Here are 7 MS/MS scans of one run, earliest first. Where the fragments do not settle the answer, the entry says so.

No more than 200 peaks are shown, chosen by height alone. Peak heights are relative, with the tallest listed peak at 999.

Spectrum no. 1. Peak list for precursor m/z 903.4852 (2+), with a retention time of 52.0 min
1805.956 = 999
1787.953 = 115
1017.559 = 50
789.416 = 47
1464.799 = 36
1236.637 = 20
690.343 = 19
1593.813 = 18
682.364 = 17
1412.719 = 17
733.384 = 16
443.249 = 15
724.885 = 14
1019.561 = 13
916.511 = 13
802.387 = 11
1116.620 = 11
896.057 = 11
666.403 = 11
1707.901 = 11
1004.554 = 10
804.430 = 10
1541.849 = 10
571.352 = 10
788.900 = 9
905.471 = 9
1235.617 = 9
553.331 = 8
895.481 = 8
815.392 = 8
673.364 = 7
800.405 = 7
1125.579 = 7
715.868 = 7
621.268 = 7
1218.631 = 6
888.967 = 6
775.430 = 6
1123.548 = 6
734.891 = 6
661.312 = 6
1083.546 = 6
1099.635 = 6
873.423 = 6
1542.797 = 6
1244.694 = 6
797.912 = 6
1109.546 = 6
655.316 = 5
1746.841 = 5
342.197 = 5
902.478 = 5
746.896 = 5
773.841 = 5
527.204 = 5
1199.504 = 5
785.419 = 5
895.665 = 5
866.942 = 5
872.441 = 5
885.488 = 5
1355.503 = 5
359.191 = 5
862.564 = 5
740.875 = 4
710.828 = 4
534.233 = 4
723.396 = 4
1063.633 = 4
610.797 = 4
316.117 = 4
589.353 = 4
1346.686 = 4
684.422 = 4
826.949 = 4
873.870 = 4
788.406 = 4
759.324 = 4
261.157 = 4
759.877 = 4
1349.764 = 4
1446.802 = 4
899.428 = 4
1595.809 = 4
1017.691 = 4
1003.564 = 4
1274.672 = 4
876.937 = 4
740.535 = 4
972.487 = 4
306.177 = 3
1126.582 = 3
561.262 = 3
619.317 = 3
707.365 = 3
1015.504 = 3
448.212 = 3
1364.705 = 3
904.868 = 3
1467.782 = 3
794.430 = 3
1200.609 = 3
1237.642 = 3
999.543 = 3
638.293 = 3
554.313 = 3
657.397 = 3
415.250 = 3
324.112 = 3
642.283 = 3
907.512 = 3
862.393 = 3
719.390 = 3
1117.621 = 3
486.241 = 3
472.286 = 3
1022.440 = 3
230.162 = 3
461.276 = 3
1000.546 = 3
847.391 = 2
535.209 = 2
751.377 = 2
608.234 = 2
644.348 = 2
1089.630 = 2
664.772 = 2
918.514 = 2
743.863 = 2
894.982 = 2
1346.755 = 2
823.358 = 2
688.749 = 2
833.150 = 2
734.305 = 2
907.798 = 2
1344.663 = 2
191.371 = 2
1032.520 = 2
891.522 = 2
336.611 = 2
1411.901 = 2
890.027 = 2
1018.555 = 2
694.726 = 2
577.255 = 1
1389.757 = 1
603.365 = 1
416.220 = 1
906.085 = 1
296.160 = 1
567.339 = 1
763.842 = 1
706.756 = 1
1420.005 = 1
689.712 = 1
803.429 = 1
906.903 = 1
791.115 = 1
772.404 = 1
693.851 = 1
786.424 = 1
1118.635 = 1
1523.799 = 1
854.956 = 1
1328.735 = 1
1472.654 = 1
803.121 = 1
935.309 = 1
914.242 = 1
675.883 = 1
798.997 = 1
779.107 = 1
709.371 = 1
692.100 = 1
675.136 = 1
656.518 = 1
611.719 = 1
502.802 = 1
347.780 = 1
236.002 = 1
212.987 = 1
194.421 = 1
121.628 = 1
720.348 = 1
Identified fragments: 690.343 = y6, 803.429 = y7 +L, 916.511 = y8 +L, 1017.559 = y9 +T, 1235.617 = y10 +W[Dioxidation], 682.364 = y11++ +K, 1593.813 = y13 +ET, 443.249 = b4, 789.416 = b6 +KW[Dioxidation], 1244.694 = b10, 785.419 = y7-H2O, 999.543 = y9-H2O, 1346.686 = y11-NH3, 673.364 = y11-H2O++, 788.406 = y13-H2O++, 788.900 = y13-NH3++, 553.331 = b5-H2O, 894.982 = precursor-NH3++, 1805.956 = precursor, 786.424 = y7-H2O 13C, 1000.546 = y9-H2O 13C, 1018.555 = y9 13C
Potential peptides:
- VLETKW[Dioxidation]TLLQEQGTK (low)

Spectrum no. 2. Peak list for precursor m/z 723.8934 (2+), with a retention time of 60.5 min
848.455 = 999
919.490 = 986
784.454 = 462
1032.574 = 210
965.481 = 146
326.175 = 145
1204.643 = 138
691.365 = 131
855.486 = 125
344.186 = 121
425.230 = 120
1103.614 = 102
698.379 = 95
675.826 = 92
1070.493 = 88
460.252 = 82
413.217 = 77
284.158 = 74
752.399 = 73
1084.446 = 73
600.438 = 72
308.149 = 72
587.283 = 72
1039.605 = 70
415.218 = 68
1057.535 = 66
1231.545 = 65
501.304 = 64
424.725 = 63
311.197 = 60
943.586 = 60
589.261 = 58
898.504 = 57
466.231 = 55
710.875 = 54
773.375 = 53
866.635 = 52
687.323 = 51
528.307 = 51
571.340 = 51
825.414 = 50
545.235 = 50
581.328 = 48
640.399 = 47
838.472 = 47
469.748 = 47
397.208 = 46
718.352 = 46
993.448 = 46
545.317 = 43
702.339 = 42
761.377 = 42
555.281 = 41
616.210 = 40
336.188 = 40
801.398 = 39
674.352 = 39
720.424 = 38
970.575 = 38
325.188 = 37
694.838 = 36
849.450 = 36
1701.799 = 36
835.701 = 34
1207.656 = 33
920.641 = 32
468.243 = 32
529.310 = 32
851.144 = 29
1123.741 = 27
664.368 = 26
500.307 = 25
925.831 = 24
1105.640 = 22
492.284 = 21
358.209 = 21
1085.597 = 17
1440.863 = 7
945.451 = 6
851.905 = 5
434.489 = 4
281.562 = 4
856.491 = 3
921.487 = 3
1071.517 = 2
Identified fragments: 664.368 = y5, 848.455 = y7 +PS, 424.725 = y7++, 919.490 = y8 +A, 460.252 = y8++, 1032.574 = y9 +L, 1103.614 = y10 +A, 1204.643 = y11 +T, 344.186 = b3 +EIT, 415.218 = b4 +A, 528.307 = b5 +L, 784.454 = y7-CH4SO, 855.486 = y8-CH4SO, 1085.597 = y10-H2O, 326.175 = b3-H2O, 397.208 = b4-H2O, 581.328 = b6-H2O, 500.307 = a5, 589.261 = internal PSTM[Oxidation]K[Formyl], 529.310 = b5 13C, 856.491 = y8-CH4SO 13C
Potential peptides:
- EITALAPSTM[Oxidation]K[Formyl]IK (moderate)
- EITALAPSTM[Oxidation]KIK[Formyl] (very low)
- EITALAPST[Formyl]M[Oxidation]KIK (very low)
Same sequence; the site is what is uncertain.

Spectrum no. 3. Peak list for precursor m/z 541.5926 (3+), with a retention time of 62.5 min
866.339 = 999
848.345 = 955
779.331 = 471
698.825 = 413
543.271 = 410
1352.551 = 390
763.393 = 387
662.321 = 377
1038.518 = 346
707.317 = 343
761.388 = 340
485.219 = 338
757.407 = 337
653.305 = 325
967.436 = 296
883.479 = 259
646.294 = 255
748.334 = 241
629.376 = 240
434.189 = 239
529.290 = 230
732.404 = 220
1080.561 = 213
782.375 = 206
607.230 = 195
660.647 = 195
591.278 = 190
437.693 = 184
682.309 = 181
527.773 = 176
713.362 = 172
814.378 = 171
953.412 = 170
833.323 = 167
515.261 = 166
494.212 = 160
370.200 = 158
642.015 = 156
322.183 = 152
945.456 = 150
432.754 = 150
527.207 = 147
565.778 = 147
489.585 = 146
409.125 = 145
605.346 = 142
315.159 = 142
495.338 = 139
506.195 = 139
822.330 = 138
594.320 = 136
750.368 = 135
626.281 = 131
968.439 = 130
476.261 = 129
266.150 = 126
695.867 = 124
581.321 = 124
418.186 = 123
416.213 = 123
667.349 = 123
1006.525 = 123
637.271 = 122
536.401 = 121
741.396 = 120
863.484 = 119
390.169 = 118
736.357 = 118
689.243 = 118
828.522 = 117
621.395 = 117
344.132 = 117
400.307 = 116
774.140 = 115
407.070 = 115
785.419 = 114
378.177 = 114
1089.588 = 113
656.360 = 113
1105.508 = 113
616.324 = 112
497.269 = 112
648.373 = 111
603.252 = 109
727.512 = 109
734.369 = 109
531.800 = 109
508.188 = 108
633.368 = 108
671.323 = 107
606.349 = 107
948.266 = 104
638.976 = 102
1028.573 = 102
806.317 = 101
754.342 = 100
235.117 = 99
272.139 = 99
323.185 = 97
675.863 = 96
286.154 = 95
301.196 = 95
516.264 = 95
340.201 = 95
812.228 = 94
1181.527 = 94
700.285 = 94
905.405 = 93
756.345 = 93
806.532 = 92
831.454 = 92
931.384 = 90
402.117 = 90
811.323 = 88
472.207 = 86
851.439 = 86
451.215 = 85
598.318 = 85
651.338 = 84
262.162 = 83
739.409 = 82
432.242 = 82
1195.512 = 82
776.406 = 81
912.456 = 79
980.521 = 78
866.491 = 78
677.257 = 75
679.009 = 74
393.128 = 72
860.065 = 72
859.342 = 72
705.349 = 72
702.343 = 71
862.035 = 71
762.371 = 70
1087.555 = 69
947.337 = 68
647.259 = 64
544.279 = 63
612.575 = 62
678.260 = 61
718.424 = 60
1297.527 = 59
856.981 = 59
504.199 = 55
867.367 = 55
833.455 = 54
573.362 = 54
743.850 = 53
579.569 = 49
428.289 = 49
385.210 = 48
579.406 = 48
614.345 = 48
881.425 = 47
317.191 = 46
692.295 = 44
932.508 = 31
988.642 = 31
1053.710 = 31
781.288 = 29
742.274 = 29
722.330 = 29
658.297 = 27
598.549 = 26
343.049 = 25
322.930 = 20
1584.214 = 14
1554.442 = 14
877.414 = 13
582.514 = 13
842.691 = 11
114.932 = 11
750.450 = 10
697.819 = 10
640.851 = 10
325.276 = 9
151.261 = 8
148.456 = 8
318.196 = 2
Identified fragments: 322.183 = y2 +FR, 682.309 = y6, 779.331 = y7 +D[Dehydrated], 390.169 = y7++, 1195.512 = y11, 662.321 = y12++ +K, 697.819 = y13++ +A, 543.271 = b5, 272.139 = b5++, 656.360 = b6 +I, 757.407 = b7 +T, 848.345 = y8-H2O, 653.305 = y12-H2O++, 739.409 = b7-H2O, 370.200 = b7-H2O++, 544.279 = b5 13C
Potential peptides:
- DLAKDITSD[Dehydrated]TSGDFR (low)
- DLAKDITSDTSGD[Dehydrated]FR (very low)
- DLAKDITSDTS[Dehydrated]GDFR (very low)
- DLAKDITSDT[Dehydrated]SGDFR (very low)
Same sequence; the site is what is uncertain.

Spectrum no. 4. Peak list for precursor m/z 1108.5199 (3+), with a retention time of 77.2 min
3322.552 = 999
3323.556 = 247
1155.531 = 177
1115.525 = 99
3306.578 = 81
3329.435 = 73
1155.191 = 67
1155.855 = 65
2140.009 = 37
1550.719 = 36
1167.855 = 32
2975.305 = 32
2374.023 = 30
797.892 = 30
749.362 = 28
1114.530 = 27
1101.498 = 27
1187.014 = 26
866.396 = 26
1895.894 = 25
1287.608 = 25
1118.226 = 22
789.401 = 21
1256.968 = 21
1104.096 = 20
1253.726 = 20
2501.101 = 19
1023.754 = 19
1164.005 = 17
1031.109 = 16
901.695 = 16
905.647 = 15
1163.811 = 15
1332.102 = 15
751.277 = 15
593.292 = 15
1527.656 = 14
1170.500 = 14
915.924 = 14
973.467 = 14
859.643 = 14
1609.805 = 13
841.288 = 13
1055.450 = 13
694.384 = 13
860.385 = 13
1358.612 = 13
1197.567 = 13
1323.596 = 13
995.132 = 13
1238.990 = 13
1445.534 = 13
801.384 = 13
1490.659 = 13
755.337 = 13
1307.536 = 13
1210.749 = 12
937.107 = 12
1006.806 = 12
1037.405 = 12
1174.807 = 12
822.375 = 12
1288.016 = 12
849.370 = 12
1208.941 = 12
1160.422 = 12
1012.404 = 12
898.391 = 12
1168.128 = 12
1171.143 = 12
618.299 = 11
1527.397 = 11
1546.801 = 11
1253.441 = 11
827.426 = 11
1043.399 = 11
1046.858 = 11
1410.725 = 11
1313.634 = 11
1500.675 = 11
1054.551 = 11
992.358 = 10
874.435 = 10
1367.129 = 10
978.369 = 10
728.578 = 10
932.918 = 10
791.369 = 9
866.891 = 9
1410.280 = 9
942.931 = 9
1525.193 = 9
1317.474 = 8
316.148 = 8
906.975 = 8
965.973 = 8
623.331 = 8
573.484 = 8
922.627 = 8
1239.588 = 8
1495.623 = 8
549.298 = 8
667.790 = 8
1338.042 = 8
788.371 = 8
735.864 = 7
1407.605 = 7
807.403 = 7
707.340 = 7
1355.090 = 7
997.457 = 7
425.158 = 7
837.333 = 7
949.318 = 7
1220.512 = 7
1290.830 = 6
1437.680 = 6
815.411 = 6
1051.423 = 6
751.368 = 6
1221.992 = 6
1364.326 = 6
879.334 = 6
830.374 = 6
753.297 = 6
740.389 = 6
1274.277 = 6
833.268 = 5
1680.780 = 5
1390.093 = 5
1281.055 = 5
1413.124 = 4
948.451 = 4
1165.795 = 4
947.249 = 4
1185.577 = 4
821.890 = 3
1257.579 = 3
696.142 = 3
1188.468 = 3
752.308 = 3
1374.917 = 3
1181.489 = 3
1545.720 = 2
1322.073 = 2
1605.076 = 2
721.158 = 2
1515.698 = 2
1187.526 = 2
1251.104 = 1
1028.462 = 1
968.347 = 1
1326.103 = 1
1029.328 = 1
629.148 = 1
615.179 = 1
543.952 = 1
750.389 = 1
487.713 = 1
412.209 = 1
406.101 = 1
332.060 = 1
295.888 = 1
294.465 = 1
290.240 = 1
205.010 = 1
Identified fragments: no assignments
Potential peptides: not identified

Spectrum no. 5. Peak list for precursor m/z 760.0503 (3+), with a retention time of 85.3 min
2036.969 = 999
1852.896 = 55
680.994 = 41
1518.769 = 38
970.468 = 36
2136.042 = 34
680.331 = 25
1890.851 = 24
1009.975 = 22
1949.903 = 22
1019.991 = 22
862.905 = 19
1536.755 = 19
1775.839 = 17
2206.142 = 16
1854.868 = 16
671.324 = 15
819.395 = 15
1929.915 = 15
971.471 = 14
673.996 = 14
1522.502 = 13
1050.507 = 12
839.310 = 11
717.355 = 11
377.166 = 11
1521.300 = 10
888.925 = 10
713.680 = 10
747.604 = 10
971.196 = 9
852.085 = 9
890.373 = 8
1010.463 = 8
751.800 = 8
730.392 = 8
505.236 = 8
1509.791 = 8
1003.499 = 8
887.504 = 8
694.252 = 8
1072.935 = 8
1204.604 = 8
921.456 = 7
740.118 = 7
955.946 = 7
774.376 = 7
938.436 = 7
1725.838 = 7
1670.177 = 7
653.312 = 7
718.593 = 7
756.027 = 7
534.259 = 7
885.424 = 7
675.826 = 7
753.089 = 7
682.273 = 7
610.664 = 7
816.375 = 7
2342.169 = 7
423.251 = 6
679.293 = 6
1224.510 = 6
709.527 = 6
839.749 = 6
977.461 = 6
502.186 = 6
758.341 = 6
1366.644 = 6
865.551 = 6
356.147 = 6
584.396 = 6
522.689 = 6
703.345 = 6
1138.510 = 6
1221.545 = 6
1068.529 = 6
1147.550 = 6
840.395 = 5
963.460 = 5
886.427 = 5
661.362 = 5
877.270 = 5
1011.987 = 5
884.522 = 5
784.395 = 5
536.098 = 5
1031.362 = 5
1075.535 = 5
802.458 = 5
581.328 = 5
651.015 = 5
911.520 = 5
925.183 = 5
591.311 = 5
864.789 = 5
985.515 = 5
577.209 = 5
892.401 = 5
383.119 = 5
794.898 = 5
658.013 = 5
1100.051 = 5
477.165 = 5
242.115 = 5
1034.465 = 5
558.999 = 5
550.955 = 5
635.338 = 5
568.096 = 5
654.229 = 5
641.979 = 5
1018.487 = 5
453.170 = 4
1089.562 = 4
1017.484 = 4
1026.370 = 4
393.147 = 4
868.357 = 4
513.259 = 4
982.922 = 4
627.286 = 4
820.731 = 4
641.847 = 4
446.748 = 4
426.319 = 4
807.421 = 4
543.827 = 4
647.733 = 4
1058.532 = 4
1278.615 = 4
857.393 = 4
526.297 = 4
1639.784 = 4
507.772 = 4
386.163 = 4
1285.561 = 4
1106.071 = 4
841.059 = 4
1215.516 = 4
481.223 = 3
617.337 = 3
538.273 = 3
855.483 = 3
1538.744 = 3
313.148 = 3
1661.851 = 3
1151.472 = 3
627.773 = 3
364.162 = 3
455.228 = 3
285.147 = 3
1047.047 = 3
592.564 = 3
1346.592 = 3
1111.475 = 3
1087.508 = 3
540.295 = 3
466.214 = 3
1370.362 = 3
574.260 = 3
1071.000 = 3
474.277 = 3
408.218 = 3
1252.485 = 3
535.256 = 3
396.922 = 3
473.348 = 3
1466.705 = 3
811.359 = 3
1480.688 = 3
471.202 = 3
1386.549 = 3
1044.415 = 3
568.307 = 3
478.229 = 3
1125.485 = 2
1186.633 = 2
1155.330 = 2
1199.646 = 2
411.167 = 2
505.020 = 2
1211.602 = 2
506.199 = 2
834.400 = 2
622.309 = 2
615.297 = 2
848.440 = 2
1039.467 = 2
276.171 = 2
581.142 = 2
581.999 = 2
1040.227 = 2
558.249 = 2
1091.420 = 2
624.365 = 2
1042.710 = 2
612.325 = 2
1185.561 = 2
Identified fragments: 377.166 = y3 +N[Deamidated]DK, 1003.499 = y8, 1366.644 = y11 +YEA, 1536.755 = y13 +GI, 819.395 = y14++ +T, 862.905 = y15++ +S, 1852.896 = y17 +GA, 970.468 = y18++ +S, 2036.969 = y19 +P, 2136.042 = y20 +V, 1068.529 = y20++, 1075.535 = b12, 1204.604 = b13 +E, 1185.561 = y10-H2O, 1518.769 = y13-H2O, 1009.975 = y19-H2O++, 1010.463 = y19-NH3++, 408.218 = b5-H2O, 242.115 = internal PSG, 313.148 = internal PSGA, 502.186 = internal RDN[Deamidated]D
Potential peptides:
- AAVPSGASTGIYEALELRDN[Deamidated]DK (high)
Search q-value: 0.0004
Residues whose order the peaks leave open: G6-A7, G10-I11, L15-D19, N20-K22

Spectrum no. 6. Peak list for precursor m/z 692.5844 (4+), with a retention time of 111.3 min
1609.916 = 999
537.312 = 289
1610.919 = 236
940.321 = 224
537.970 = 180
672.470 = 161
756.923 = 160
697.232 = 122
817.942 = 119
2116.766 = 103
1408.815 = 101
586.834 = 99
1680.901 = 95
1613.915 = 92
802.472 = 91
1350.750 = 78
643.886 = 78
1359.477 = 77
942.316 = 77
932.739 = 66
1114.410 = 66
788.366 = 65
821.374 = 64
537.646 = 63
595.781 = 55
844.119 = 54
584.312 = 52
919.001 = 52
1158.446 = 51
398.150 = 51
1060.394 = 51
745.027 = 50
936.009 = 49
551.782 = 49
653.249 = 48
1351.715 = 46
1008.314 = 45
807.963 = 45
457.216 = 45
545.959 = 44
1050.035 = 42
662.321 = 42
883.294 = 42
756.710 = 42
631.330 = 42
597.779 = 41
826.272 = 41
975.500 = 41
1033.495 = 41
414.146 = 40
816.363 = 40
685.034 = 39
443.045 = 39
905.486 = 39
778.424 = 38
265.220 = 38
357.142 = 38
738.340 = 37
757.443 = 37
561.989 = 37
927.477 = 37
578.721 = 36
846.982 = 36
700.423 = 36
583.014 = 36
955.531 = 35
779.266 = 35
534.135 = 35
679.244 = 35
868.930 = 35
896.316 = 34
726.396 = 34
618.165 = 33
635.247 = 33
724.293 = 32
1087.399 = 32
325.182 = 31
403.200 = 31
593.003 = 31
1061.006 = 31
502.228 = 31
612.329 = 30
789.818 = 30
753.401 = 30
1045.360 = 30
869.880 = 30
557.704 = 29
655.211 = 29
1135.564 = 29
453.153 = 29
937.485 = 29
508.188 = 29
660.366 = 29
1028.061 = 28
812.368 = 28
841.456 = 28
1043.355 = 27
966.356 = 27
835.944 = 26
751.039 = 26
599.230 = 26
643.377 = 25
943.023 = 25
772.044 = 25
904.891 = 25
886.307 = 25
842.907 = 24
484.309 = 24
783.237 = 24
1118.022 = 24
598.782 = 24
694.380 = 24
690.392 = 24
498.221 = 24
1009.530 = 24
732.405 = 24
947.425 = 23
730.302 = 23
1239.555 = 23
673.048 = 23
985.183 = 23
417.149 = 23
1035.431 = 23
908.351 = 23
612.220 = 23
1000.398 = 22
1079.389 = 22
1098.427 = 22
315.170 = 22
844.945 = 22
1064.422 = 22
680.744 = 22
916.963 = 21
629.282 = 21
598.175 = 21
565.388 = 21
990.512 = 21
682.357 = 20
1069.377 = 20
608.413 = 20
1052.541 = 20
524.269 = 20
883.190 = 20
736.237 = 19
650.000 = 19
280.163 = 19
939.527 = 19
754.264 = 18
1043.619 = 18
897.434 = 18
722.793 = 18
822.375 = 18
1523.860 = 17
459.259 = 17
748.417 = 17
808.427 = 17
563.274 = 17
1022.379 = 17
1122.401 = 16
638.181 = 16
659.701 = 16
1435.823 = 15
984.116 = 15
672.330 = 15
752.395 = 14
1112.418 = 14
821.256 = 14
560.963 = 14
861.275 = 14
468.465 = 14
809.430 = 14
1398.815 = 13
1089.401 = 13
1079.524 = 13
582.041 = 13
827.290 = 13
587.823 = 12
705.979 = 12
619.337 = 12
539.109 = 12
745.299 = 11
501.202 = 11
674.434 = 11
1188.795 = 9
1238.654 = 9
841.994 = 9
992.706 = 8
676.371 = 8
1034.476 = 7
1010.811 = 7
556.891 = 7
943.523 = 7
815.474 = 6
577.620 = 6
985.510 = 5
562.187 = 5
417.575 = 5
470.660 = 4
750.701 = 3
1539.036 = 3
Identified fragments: 1043.619 = y9, 586.834 = y10++ +E, 643.377 = y11++ +L, 1398.815 = y12 +I, 756.923 = y13++ +N, 1609.916 = y14 +P, 537.312 = y14+++, 943.023 = y17++ +GFA, 697.232 = b7, 826.272 = b8 +E, 883.294 = b9 +G, 940.321 = b10 +G, 1087.399 = b11 +F, 1158.446 = b12 +A, 484.309 = y4-H2O, 748.417 = y13-NH3++, 1069.377 = b11-H2O, 537.646 = y14+++ 13C, 943.523 = y17++ 13C, 1610.919 = y14 13C
Potential peptides:
- DATNVGDEGGFAPNILENKEGLELLK with an aluminium ion in place of three protons (+23.958 Da); the site is not settled (low)

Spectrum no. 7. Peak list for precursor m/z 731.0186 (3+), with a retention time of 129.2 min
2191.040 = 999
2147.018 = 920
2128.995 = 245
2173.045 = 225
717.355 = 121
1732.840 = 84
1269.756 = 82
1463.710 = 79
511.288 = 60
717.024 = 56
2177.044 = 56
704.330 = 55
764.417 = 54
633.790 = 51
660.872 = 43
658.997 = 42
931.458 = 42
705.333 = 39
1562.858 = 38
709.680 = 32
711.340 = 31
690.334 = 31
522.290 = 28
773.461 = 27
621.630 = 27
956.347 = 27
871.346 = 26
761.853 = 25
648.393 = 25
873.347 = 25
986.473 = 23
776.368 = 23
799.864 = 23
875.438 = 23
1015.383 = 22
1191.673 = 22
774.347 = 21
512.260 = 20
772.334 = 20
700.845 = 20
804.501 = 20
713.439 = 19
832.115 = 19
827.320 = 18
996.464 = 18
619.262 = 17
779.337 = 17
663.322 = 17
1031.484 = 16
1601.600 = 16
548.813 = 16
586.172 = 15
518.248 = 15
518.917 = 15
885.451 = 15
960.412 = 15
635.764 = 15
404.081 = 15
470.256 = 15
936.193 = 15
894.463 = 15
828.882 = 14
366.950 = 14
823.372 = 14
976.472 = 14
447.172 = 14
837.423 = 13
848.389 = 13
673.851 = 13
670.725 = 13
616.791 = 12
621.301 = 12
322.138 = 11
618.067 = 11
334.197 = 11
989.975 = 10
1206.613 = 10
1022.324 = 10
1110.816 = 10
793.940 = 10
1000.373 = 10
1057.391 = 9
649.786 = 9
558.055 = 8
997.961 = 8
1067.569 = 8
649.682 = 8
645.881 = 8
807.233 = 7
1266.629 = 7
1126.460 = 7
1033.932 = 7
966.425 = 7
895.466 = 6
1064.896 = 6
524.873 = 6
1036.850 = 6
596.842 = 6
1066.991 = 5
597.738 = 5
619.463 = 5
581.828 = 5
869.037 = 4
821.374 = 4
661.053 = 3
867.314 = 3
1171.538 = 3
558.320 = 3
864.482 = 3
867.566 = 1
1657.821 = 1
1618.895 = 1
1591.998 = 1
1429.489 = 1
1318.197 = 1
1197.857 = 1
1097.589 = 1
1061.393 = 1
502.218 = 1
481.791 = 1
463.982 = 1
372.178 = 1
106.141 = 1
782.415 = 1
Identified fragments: 764.417 = y6, 511.288 = y8++ +KE, 1191.673 = y10 +GL, 660.872 = y11++ +E, 931.458 = y15++, 621.301 = y15+++, 658.997 = y16+++ +L, 871.346 = b7, 1000.373 = b8 +E, 1057.391 = b9 +G, 649.786 = b11++ +LK
Potential peptides:
- TDLEM[Oxidation]QIEGLKEELAYLR with an aluminium ion in place of three protons (+23.958 Da); the site is not settled (very low)

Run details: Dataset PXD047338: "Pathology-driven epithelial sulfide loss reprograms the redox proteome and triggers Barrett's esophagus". Organism: Homo sapiens. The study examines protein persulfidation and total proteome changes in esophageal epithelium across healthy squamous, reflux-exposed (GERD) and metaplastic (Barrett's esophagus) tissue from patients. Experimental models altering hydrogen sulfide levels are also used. Experimental condition: material: esophageal biopsy. Digestion was done with trypsin. MS instrument: timsTOF Pro 2.